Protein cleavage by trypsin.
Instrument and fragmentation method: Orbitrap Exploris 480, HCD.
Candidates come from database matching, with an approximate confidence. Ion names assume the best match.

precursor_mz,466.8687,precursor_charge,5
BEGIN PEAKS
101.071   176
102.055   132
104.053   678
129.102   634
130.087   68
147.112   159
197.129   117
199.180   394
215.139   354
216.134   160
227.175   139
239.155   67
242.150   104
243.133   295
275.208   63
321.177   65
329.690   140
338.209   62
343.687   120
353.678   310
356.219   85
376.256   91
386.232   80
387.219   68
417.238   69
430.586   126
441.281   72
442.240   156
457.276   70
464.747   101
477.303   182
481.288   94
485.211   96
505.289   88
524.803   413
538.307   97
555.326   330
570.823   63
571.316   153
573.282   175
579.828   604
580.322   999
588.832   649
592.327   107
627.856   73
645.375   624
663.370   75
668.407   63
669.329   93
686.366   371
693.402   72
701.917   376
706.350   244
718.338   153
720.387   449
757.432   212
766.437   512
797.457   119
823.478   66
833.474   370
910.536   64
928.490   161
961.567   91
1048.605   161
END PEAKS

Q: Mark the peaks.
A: 147.112 y1; 275.208 y2; 376.256 y3; 477.303 y4; 239.155 y4(2+); 592.327 y5; 663.370 y6; 720.387 y7; 833.474 y8; 417.238 y8(2+); 961.567 y9; 481.288 y9(2+); 1048.605 y10; 524.803 y10(2+); 588.832 y11(2+); 645.375 y12(2+); 430.586 y12(3+); 701.917 y13(2+); 766.437 y14(2+); 573.282 b5; 686.366 b6; 343.687 b6(2+); 928.490 b8; 464.747 b8(2+); 129.102 y1-18; 130.087 y1-17; 579.828 y11-18(2+); 580.322 y11-17(2+); 693.402 y13-17(2+); 757.432 y14-18(2+); 797.457 b14-17(2+); 199.180 internal LI-28; 215.139 internal IE-28; 216.134 internal SK; 227.175 internal LI; 242.150 internal QL; 243.133 internal IE; 338.209 internal LIE-18; 356.219 internal LIE; 441.281 internal KAQL; 442.240 internal NKAQ; 457.276 internal IQSK; 101.071 immonium Q; 102.055 immonium E; 104.053 immonium M

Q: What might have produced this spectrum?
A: {"MNKAQLIELIQSKLGADTTKK": "confident, 99%"}

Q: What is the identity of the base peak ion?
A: For m/z 580.322, the assignment is y11-17(2+): the last 11 residues (QSKLGADTTKK), charge 2+ after loss of ammonia.

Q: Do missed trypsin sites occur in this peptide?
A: Missed cleavage count: 3; located after K3, K13 and K20.